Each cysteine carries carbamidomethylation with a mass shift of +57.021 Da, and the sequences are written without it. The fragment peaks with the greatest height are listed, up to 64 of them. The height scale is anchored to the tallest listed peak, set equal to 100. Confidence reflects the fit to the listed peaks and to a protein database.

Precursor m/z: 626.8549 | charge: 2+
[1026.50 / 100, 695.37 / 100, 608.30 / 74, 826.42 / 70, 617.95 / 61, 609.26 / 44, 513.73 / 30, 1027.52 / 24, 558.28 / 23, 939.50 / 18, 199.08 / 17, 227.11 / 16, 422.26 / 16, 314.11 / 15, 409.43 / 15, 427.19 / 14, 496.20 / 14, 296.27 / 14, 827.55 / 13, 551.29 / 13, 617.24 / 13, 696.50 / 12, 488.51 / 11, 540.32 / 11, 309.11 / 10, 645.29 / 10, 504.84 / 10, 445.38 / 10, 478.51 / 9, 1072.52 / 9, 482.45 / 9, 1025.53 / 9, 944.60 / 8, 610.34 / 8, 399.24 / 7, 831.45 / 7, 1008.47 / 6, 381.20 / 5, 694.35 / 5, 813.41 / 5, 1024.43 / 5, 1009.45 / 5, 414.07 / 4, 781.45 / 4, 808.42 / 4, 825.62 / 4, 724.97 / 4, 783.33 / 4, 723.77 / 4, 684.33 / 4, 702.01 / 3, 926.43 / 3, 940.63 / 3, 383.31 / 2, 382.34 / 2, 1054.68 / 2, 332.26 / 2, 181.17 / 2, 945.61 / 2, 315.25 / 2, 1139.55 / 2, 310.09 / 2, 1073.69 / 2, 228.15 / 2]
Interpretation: LISLMSGELQR[+6.0201], 99%
Modified residues: a heavy SILAC label on R11; Molecular formula: C47[13C]6H95N15O17S; Monoisotopic mass: 1251.6952 Da; Precursor error: +0.0 ppm; Share of listed intensity explained: 77%; Source protein: C2 domain-containing protein 5 (C2CD5, Q86YS7); Protein positions: 195-205; Species: Homo sapiens; Precursor neutral mass: 1251.695 Da
Assigned peaks: y1+ 181.17 | a2+ 199.08 | b2+ 227.11 | y2+ 309.11 | b3+ 314.11 | a4+ 399.24 | y3+ 422.26 | b4+ 427.19 | y9-H2O++ 504.84 | y9++ 513.73 | b5-H2O+ 540.32 | y4+ 551.29 | b5+ 558.28 | y5+ 608.30 | prec-H2O++ 617.95 | b6+ 645.29 | b7-H2O+ 684.33 | y6+ 695.37 | y6+ 13C 696.50 | y7-H2O+ 808.42 | b8-H2O+ 813.41 | y7+ 826.42 | y7+ 13C 827.55 | b8+ 831.45 | b9-H2O+ 926.43 | y8+ 939.50 | y8+ 13C 940.63 | b9+ 944.60 | b9+ 13C 945.61 | y9-H2O+ 1008.47 | y9+ 1026.50 | y9+ 13C 1027.52 | b10+ 1072.52 | b10+ 13C 1073.69 | y10+ 1139.55

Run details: Organism: Homo sapiens. Recorded for this sample: strain: Flp-In T-REx 293; material: cells; time: 3 h induction. Proteins were digested with trypsin. Acquisition was done on LTQ Orbitrap Elite. Fragment tolerance: 0.5 m/z.